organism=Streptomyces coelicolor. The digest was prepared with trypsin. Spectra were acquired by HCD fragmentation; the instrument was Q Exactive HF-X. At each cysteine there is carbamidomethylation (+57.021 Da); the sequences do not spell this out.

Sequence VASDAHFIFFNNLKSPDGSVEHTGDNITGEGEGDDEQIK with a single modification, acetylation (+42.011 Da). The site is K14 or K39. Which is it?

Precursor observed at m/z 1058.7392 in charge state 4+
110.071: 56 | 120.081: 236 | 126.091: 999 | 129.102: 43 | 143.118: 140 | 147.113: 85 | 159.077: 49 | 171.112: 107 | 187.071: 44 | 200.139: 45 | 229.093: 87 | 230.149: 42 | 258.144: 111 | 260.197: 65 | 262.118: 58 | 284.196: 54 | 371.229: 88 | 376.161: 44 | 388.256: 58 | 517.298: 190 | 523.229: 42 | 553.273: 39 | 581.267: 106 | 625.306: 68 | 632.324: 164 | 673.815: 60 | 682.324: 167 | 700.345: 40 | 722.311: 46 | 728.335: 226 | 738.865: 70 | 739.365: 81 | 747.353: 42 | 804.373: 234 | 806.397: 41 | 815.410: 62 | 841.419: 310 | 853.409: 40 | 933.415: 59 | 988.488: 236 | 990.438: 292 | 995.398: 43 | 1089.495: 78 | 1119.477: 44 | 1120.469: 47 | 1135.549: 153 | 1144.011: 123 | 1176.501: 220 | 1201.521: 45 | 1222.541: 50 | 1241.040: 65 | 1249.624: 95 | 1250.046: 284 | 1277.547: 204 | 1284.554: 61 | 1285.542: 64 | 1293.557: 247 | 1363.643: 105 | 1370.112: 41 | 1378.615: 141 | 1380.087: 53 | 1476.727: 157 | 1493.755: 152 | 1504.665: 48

K14, not K39, is consistent with y9+ at 990.438, y24++ at 1250.046 and y25++ at 1293.557. The position is K14, as in VASDAHFIFFNNLK[Acetyl]SPDGSVEHTGDNITGEGEGDDEQIK.

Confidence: 99%
Fragment annotation:
- 110.07: Imm-H
- 120.08: Imm-F
- 126.09: Imm-K(ac)-NH3
- 129.10: y1-H2O+
- 143.12: a2+
- 147.11: y1+
- 159.08: int. AS
- 171.11: b2+
- 187.07: int. DA
- 229.09: int. NN
- 230.15: a3+
- 258.14: b3+
- 260.20: y2+
- 262.12: int. FN
- 284.20: int. LK[Acetyl]
- 371.23: y3-NH3+
- 376.16: int. FNN
- 388.26: y3+
- 517.30: y4+
- 523.23: int. FFNN
- 553.27: a6+
- 581.27: b6+
- 625.31: b11++
- 632.32: y5+
- 673.82: b12-NH3++
- 682.32: b12++
- 700.35: a7+
- 728.34: b7+
- 738.87: b13++
- 739.37: b13++ 13C
- 747.35: y6+
- 804.37: y7+
- 815.41: b14-NH3++
- 841.42: b8+
- 933.42: y8+
- 988.49: b9+
- 990.44: y9+
- 1119.48: y10+
- 1135.55: b10+
- 1144.01: y22++
- 1176.50: y11+
- 1201.52: y23++
- 1241.04: y24-H2O++
- 1250.05: y24++
- 1277.55: y12+
- 1284.55: y25-H2O++
- 1293.56: y25++
- 1363.64: b12+
- 1378.62: y26++
- 1476.73: b13+
- 1504.67: y14+